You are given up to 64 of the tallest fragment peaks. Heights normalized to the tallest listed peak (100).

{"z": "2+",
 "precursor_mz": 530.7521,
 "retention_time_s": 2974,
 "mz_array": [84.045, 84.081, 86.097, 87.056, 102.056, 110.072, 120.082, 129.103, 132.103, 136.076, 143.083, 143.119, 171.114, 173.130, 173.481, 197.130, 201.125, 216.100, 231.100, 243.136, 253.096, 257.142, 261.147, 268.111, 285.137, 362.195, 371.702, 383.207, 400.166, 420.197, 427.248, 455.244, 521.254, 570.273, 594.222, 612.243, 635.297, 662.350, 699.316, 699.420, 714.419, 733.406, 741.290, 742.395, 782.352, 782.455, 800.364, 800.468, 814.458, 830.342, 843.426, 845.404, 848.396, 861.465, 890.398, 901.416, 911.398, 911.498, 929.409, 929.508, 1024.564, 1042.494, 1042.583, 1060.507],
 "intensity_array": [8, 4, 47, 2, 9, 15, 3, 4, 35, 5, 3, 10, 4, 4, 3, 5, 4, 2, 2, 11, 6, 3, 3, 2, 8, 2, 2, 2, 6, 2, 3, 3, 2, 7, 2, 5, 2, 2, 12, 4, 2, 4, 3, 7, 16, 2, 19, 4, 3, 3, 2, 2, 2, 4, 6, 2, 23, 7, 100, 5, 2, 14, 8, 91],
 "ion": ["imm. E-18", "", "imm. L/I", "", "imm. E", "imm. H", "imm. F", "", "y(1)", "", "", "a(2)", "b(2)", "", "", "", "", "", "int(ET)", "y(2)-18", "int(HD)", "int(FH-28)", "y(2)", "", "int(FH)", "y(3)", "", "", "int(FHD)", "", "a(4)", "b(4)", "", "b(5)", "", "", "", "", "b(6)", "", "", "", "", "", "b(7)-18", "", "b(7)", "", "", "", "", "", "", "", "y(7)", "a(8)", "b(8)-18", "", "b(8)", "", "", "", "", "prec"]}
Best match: AVFHDETEI
Match confidence: 99%
Mods: none
Calculated monoisotopic mass: 1059.4873 Da
Precursor error: +2.2 ppm
Matched intensity: 78%
Bonds covered: 6 of 8
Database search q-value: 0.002
Neutral mass: 1059.490 Da
Order not fixed by the main ion series: A1-V2, F3-H4

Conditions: The sample analysed here came from Homo sapiens. Conditions of this sample: run type: fraction series; strain: SK-N-MC expressing HLA-A*02:01; material: cells; health: Ewing sarcoma; treatment: untreated; extract: HLA class I peptides (bb7.2 immunoprecipitation); fraction: 7. No protease step here; the peptides were measured undigested. Measured on Orbitrap Fusion.